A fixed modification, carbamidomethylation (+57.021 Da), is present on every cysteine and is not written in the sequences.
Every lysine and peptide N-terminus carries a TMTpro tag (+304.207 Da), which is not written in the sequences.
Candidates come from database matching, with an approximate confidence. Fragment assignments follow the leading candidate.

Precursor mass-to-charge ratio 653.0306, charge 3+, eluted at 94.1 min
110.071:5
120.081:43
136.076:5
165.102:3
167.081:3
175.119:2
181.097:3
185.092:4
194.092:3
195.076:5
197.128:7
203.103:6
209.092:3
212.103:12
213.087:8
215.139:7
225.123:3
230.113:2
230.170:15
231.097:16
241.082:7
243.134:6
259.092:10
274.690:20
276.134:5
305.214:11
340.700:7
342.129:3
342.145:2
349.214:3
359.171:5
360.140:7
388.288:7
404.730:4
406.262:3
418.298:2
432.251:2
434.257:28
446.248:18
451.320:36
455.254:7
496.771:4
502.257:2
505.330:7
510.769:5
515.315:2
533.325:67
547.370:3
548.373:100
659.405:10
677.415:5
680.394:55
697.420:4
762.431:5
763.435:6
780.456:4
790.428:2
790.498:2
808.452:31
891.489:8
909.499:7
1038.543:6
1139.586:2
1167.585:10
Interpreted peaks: y1 451.32; y2 548.37; y2^2 274.69; y3 677.42; y4 790.50; b1 434.26; b2 533.33; b3 680.39; b4 808.45; b5 909.50; b6 1038.54; b7 1167.59; y3-H2O 659.41; b2-H2O 515.32; b5-H2O 891.49; a1 406.26; a2 505.33; a4 780.46; a7 1139.59; internal-TE-CO 203.10; internal-QT-H2O 212.10; internal-TE-H2O 213.09; internal-EL-CO 215.14; internal-EL-H2O 225.12; internal-QT 230.11; internal-TE 231.10; internal-EE-H2O 241.08; internal-EL 243.13; internal-EE 259.09; internal-FQ 276.13; internal-TEE-H2O 342.13; internal-TEE 360.14; imm(F) 120.08; whole tag 305.21
Top candidate: EVFQTEELEPK
ID confidence: 99%
Competing matches: none close
Molecular formula: C76[13C]14H143N15[15N]4O28
Monoisotopic mass: 1956.0701 Da
Error: -0.1 ppm
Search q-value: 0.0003
Protein match: Isoform 6 of Titin (TTN, Q8WZ42-6)
Organism: Homo sapiens
Observed mass: 1956.070 Da
Order not fixed by the main ion series: none

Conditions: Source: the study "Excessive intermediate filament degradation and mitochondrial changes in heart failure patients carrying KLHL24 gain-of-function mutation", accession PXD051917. Sample organism: Homo sapiens. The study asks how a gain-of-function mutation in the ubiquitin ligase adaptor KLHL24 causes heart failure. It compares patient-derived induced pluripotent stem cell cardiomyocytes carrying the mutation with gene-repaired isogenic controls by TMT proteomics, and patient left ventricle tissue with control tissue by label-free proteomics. The proteins underwent trypsin digestion. How were the spectra acquired? On Orbitrap Exploris 480, using HCD.